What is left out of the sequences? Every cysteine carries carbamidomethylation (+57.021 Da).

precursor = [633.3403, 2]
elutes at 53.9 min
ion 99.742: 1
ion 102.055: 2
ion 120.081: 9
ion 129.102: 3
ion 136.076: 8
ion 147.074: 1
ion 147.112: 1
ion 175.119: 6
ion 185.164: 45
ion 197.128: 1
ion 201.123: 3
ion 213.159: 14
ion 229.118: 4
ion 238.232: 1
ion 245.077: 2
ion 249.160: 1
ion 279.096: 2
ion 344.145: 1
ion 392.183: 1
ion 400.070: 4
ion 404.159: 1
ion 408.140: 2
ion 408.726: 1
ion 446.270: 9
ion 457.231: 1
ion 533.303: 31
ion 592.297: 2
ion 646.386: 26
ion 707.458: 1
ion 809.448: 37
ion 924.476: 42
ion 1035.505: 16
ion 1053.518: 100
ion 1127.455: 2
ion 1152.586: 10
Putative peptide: LVEDYLSGTIR
Conf.: 99%
Calculated monoisotopic mass: 1264.6663 Da; Precursor mass error: -0.2 ppm; Explained intensity: 92%; Bond coverage: 8 of 10; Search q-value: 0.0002; Source protein: S-(hydroxymethyl)glutathione dehydrogenase (G4VR32); Taxon: Schistosoma mansoni; Observed mass: 1264.666 Da; Stretches of unproven order: G8-I10
Identified fragments: y9 at 1053.52, a2 at 185.16, y8 at 924.48, y7 at 809.45, y5 at 533.30, y6 at 646.39, y9-H2O at 1035.51, b2 at 213.16, y10 at 1152.59, y4 at 446.27, Y immonium at 136.08, y1 at 175.12, int VE at 229.12, int LS at 201.12, int EDY at 408.14, int DY at 279.10, E immonium at 102.06, int ED at 245.08, int VED at 344.15, b4 at 457.23, int DYL at 392.18

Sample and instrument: The material is from Schistosoma mansoni. Experimental condition: material: esophageal fragment of adult worm; time: adult, 45 days after mouse infection. Proteins were proteolysed with trypsin. What were the spectra measured on? Q Exactive HF.